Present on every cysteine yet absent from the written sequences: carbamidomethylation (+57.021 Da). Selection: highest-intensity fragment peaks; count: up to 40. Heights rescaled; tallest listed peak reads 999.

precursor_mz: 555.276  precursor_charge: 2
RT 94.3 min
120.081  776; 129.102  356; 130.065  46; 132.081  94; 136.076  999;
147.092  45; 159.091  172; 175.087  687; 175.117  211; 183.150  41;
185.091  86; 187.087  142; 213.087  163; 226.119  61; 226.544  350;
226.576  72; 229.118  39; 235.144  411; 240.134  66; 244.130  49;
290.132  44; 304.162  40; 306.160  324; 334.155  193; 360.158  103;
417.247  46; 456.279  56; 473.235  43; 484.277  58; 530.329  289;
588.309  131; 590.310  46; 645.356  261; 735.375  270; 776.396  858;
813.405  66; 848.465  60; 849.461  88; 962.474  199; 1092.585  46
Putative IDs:
  FWMDLLER, probability 0.99
Mods: none
Molecular formula: C52H76N12O13S
Monoisotopic mass: 1108.5376 Da
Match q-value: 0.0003
From protein: Cellobiose phosphorylase (Ferpe_0816, H9UBN9)
Species: Fervidobacterium pennivorans
Order taken from the database: none
Labelled peaks: 120.081 is imm F, 159.091 is imm W, 175.117 is y1, 229.118 is internal DL, 304.162 is y2, 306.160 is a2, 334.155 is b2, 360.158 is internal MDL, 417.247 is y3, 530.329 is y4, 645.356 is y5, 776.396 is y6, 962.474 is y7

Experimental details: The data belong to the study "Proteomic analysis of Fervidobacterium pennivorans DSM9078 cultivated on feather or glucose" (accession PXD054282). The sample was sourced from Fervidobacterium pennivorans DSM 9078. Conditions of this sample: strain: DSM 9078; genome: CP003260. The proteins had been digested by trypsin. The measurements were made on Orbitrap Exploris 480.